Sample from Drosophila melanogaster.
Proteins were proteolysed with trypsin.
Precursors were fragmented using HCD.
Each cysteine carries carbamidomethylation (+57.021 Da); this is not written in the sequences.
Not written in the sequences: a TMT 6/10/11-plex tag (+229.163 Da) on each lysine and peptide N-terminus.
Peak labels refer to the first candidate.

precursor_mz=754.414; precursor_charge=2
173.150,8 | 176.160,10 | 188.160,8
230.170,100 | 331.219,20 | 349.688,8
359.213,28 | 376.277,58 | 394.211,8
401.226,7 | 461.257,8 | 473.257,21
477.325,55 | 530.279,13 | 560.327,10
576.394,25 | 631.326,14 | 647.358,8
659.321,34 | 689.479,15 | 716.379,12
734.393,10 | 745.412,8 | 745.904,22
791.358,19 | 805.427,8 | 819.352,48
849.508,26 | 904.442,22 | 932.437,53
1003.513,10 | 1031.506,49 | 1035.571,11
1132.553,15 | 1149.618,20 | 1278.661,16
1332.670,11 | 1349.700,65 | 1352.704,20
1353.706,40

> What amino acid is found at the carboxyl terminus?
Lysine, i.e. K.

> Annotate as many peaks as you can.
376.277 y_1 +K | 477.325 y_2 +T | 576.394 y_3 +V | 689.479 y_4 +L | 849.508 y_5 +C | 1035.571 y_7 +GE | 1149.618 y_8 +N | 359.213 b_1 +E | 473.257 b_2 +N | 530.279 b_3 +G | 659.321 b_4 +E | 819.352 b_5 +C | 932.437 b_6 +L | 1031.506 b_7 +V | 1132.553 b_8 +T | 331.219 a_1 | 631.326 a_4 | 791.358 a_5 | 904.442 a_6 | 1003.513 a_7 | 745.412 prec-H2O++ | 745.904 prec-NH3++ | 230.170 whole tag

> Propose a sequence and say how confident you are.
ENGECLVTK
Confidence: secure, 99%
Not ruled out: none found

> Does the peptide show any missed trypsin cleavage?
The peptide contains none.

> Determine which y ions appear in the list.
y1, y2, y3, y4, y5, y7 and y8.